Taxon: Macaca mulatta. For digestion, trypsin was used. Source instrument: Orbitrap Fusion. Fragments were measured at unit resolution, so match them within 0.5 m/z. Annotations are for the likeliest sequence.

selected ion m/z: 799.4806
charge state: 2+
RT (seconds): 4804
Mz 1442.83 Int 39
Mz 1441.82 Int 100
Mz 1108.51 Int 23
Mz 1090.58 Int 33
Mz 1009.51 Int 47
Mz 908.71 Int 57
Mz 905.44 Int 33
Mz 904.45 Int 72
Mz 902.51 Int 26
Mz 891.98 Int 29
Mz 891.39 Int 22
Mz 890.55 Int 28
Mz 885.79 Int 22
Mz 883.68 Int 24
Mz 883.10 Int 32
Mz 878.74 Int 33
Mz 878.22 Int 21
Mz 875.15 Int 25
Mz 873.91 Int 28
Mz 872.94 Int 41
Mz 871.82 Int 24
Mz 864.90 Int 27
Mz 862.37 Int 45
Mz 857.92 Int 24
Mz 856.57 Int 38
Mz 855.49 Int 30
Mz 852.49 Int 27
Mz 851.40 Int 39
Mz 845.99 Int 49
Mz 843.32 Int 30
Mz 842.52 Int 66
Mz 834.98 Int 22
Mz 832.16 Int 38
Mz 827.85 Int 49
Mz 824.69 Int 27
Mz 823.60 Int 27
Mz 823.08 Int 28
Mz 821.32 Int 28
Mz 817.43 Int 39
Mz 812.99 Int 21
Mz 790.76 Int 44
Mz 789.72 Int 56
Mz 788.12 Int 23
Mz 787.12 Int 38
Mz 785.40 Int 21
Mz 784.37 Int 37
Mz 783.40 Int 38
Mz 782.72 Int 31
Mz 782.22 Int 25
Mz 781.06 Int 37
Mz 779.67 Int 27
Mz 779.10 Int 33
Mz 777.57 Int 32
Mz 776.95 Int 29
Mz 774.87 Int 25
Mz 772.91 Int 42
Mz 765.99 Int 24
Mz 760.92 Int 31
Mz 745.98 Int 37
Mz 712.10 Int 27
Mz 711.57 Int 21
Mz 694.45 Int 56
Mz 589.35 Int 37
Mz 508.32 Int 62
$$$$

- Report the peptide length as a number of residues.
  Residues: 9.

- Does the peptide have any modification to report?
  Yes; a TMTpro tag on the N-terminus and a TMTpro tag on K9.

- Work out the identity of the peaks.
  y2 at 508.32 | y3 at 694.45 | y5 at 908.71 | y6 at 1009.51 | y7 at 1108.51 | b3 at 589.35 | b6 at 904.45 | b7 at 1090.58 | y5-H2O at 890.55 | b6 isotope at 905.44

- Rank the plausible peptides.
    (+304.21)-NAVTTLWGK(+304.21) - 98%

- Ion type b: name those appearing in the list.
  b3, b6 and b7.